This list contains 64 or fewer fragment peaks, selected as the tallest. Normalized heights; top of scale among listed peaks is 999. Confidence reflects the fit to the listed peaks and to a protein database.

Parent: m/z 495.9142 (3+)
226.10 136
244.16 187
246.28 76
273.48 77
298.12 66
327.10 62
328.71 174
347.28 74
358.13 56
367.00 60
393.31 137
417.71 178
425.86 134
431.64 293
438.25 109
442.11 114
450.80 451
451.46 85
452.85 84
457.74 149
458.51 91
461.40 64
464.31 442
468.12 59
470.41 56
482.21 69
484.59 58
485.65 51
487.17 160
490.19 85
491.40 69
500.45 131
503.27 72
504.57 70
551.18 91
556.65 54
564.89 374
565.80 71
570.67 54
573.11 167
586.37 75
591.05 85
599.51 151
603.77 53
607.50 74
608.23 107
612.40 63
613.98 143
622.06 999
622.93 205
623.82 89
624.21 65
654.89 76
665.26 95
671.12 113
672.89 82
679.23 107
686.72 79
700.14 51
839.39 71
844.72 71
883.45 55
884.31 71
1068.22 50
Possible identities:
#1 VRERDEDVENPK 99%
Elemental formula: C60H100N20O24 | Explained intensity: 44% | Order not shown by the fragments: V1-E3, R4-D5, P11-K12
Peak annotations: y2 = 244.16, y3 = 358.13, y4 = 487.17, y5 = 586.37, y9++ = 551.18, b5++ = 328.71, b6++ = 393.31, b7++ = 450.80, b8++ = 500.45, b9++ = 564.89, b10++ = 622.06, y2-H2O = 226.10, y8-H2O++ = 464.31, precursor-H2O+++ = 490.19

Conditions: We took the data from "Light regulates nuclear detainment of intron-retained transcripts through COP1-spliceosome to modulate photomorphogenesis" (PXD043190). This sample is of Arabidopsis thaliana origin. Conditions of this sample: genotype: DCS6 overexpression (YFP tag); treatment: immunoprecipitation bait DCS6 (YFP tag). The proteins were cleaved with trypsin. Instrument: Orbitrap Fusion (fragmentation by HCD). Fragment m/z values are accurate only to about 0.5.